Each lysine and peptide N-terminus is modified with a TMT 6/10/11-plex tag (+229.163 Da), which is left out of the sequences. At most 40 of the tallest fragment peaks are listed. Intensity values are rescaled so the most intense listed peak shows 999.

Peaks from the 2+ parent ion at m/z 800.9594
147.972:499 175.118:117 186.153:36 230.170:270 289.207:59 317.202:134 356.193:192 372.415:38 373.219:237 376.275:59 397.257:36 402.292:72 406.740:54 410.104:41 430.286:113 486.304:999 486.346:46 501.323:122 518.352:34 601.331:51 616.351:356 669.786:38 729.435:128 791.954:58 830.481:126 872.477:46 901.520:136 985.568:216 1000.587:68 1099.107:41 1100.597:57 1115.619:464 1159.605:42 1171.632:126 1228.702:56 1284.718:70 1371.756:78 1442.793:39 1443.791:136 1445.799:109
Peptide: SLADLTAVDIPTR - high, 99%
Modifications: only the fixed ones | Chemical formula: C67[13C]4H122N17[15N]O23 | Precursor error: +0.5 ppm | Bond coverage: 11 of 12 | Observed mass: 1599.904 Da | Stretches of unproven order: P11-T12
Fragment matches:
y1+	175.118
tag ion	230.170
a1+	289.207
b1+	317.202
y3-NH3+	356.193
y3+	373.219
a2+	402.292
b2+	430.286
y4+	486.304
b3+	501.323
y5+	601.331
b4+	616.351
b5+	729.435
parent-H2O++	791.954
b6+	830.481
y8+	872.477
b7+	901.520
y9+	985.568
b8+	1000.587
y10+	1100.597
b9+	1115.619
y11+	1171.632
b10+	1228.702
y12+	1284.718

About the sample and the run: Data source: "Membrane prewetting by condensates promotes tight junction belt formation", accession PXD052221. organism=Canis lupus familiaris. Conditions of this sample: strain: MDCK-II. Proteins were proteolysed with trypsin. Acquired on Orbitrap Fusion Lumos.